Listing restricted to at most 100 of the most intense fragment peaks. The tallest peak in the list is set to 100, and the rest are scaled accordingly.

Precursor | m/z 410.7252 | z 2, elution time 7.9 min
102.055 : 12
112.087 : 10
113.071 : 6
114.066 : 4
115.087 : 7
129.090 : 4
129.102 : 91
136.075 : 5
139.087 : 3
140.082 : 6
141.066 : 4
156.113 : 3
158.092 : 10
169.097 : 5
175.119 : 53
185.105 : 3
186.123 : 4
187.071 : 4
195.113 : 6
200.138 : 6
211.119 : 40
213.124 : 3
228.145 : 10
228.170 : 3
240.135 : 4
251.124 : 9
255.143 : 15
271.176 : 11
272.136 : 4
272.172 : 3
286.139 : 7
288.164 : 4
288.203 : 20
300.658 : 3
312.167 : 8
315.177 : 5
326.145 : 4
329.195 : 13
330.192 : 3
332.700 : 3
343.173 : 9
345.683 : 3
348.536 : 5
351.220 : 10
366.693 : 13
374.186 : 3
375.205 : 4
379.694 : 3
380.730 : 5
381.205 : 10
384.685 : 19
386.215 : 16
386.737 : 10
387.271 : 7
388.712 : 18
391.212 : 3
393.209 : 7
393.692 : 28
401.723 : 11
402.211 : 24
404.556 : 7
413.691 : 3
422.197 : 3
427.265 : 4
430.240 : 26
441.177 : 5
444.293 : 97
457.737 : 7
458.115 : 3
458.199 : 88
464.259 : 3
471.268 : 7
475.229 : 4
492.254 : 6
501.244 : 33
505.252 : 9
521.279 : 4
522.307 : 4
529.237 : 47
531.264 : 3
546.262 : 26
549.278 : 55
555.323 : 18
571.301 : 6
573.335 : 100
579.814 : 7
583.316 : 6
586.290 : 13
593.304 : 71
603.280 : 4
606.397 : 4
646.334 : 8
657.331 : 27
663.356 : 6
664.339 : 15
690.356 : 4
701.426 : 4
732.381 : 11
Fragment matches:
mz,ion
175.12,y1
272.17,y2
329.20,y3
430.24,y4
593.30,y5
375.21,y6^2+
228.15,b2
391.21,b3
492.25,b4
549.28,b5
646.33,b6
158.09,y1-NH3
255.14,y2-NH3
312.17,y3-NH3
732.38,y6-NH3
366.69,y6-NH3^2+
211.12,b2-NH3
374.19,b3-NH3
475.23,b4-NH3
531.26,b5-H2O
464.26,a4
401.72,prec-H2O^2+
402.21,prec-NH3^2+
112.09,R-NH3 immonium
136.08,Y immonium
Match: ARYTGPR
Estimated confidence: 99%
Lower-ranked matches: -
Monoisotopic mass: 819.4351 Da
Intensity explained: 30%
Bond coverage: 6 of 6
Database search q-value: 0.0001
Source protein: Small ribosomal subunit protein uS4 (rpsD, B2UNG3)
Location: 2-8
Protein's organism: Akkermansia muciniphila
Neutral mass: 819.436 Da
Looks chimeric with: ADRDAKEGVIR, charge 3, m/z 410.56; its peaks: b2 187.07, y2 288.20, b3 343.17, y3 387.27, y4 444.29, b4 458.20, b5 529.24, y5 573.34, b6 657.33, y6 701.43

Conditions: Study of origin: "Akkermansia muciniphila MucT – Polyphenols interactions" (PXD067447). The biological source of the sample is Akkermansia muciniphila ATCC BAA-835. Experimental condition: strain: MucT (ATCC BAA-835); material: cells; medium: basal medium; treatment: vehicle control; time: 12 h. Protein digestion was performed with trypsin. Instrument = Orbitrap Exploris 480; fragmentation = HCD.